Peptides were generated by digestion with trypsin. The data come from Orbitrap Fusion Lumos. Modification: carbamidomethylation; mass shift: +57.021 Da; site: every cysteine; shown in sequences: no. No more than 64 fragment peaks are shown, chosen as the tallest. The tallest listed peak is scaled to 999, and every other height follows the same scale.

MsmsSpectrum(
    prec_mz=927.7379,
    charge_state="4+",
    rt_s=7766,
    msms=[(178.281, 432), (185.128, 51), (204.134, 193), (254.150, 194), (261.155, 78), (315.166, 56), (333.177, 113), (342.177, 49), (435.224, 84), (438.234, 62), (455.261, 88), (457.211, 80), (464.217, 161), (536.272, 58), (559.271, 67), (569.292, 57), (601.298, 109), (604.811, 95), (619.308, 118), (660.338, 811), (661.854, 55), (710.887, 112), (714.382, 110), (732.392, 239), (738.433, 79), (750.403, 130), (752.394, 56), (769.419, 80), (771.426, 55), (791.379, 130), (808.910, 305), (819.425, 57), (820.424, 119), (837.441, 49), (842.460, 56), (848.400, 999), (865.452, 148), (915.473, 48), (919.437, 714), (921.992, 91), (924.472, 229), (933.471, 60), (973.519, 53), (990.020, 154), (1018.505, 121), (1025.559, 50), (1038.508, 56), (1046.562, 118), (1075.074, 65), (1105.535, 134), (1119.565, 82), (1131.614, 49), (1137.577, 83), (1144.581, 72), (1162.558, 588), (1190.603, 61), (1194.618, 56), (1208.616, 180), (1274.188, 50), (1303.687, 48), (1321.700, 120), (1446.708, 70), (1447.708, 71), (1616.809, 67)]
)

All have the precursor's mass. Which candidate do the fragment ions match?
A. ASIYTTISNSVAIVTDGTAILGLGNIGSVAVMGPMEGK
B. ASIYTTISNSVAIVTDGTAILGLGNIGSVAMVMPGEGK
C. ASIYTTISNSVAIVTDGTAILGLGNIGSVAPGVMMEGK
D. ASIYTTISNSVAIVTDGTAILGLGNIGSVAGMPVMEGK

Option D. The number of matched b and y ions is 22 for A, 21 for B, 22 for C and 24 for D.

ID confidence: very strong, 99%
Annotation:
- int(AI), 185.128
- y2, 204.134
- b3-18, 254.150
- y3-18, 315.166
- y3, 333.177
- int(GLGN), 342.177
- b4, 435.224
- int(PVME), 457.211
- y4, 464.217
- b5, 536.272
- b6-18, 619.308
- y6, 660.338
- b7-18, 732.392
- b7, 750.403
- y7, 791.379
- y17(2+), 808.910
- b8-18, 819.425
- b8, 837.441
- y8, 848.400
- y18(2+), 865.452
- y9, 919.437
- y19(2+), 921.992
- b9-18, 933.471
- y10, 1018.505
- b10, 1038.508
- y11, 1105.535
- b11-18, 1119.565
- b11, 1137.577
- y24(2+), 1144.581
- y12, 1162.558
- b12-18, 1190.603
- b12, 1208.616
- b13-18, 1303.687
- b13, 1321.700
- y15, 1446.708
- y15 M+1, 1447.708
- y17, 1616.809